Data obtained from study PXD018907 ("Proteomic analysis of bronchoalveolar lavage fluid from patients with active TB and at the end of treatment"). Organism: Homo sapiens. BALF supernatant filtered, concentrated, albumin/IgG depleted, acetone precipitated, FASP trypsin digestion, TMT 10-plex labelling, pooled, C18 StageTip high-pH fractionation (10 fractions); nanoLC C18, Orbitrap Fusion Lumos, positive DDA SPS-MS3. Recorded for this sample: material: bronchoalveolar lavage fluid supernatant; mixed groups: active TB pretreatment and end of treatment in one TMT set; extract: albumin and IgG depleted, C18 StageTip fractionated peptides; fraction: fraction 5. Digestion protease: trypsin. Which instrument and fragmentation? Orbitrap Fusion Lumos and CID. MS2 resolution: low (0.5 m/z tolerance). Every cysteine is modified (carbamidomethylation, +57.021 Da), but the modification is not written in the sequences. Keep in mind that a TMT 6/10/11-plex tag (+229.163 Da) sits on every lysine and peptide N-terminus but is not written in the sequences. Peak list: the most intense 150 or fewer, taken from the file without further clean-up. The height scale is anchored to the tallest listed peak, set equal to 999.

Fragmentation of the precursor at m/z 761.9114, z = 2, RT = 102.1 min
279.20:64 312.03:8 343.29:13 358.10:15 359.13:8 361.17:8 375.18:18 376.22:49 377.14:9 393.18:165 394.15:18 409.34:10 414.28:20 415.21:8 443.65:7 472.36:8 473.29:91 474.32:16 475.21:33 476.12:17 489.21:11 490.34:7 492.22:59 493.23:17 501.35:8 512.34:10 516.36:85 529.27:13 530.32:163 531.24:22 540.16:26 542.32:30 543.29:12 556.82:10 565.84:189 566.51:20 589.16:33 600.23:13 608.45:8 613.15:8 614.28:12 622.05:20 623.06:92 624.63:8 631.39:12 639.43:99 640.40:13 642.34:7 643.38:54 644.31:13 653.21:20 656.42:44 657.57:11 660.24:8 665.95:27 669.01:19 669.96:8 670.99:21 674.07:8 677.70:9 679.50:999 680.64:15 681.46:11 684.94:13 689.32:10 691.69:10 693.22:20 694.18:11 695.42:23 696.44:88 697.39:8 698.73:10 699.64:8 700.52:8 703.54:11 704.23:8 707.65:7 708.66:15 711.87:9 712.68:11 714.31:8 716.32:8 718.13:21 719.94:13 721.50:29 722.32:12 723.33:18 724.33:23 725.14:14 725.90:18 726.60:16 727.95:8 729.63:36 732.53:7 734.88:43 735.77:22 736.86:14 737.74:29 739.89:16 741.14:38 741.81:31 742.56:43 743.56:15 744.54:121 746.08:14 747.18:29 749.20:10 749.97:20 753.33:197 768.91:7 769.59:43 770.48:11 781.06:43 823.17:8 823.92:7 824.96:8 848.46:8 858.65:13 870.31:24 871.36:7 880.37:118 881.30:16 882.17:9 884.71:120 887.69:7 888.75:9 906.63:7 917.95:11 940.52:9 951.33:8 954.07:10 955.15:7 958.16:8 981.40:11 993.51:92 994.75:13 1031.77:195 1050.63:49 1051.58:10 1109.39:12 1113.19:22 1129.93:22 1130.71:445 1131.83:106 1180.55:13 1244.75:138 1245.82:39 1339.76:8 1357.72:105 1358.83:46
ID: IAQNLDFVNLM[Oxidation] - 99%
Modifications: oxidation on M11; Elemental formula: C65[13C]4H112N15[15N]O20S; Calculated mass: 1521.8064 Da; Error: +1.2 ppm; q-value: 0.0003; From protein: Chitotriosidase-1 (CHIT1, Q13231); Protein's organism: Homo sapiens; Observed mass: 1521.808 Da; Peptide ends: one end was not made by the enzyme
Fragment ions: 279.20: y2, 376.22: y3-NH3, 377.14: y3-NH3 isotope, 393.18: y3, 394.15: y3 isotope, 414.28: b2, 475.21: y4-NH3, 492.22: y4, 493.23: y4 isotope, 542.32: b3, 543.29: b3 isotope, 639.43: y5 or b4-NH3, 656.42: b4, 657.57: b4 isotope, 769.59: b5, 770.48: b5 isotope, 884.71: b6, 1031.77: b7, 1130.71: b8, 1131.83: b8 isotope, 1244.75: b9, 1245.82: b9 isotope, 1357.72: b10, 1358.83: b10 isotope